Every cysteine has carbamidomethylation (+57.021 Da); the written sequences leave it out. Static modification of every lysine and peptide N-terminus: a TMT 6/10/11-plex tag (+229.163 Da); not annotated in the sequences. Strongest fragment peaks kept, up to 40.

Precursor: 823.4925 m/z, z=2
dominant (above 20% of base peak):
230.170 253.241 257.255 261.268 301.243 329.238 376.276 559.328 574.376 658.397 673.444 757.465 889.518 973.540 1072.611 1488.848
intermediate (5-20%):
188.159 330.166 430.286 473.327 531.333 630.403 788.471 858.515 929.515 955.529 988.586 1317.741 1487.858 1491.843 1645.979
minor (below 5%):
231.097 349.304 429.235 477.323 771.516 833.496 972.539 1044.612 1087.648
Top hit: VTEVVTDVPTK
Confidence in the match: near certain, 99%
Mods: only the fixed ones | Calculated mass: 1644.9704 Da | Precursor mass error: +0.0 ppm | Backbone bonds with an ion: 10 of 10 | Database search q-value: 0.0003 | Source protein: Copper transport protein ATOX1 (MGAL_10B009303, A0A8B6D2Y5) | Protein's organism: Mytilus galloprovincialis | Observed mass: 1644.970 Da | Residues the ladder does not order: none
Ion assignments: 574.38 y3, 973.54 b7, 230.17 whole tag, 559.33 b3, 658.40 b4, 673.44 y4, 757.47 b5, 329.24 b1, 301.24 a1, 1072.61 b8, 376.28 y1, 889.52 y6, 430.29 b2, 858.52 b6, 630.40 a4, 988.59 y7, 1645.98 parent, 1317.74 y10, 531.33 a3, 788.47 y5, 955.53 b7-H2O, 330.17 internal TEV, 231.10 internal TE, 477.32 y2, 1044.61 a8, 429.24 internal TEVV, 1087.65 y8

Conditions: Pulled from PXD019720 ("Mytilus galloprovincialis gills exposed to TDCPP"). The sample is from Mytilus galloprovincialis. Experimental condition: run type: fraction series; material: gills; mixed conditions: control, solvent control (acetone) and TDCPP 10 µg/L at 7 and 28 days; extract: high pH reversed-phase peptide fraction; fraction: fraction 4. The proteins had been digested by trypsin. The spectra were recorded on LTQ Orbitrap Elite.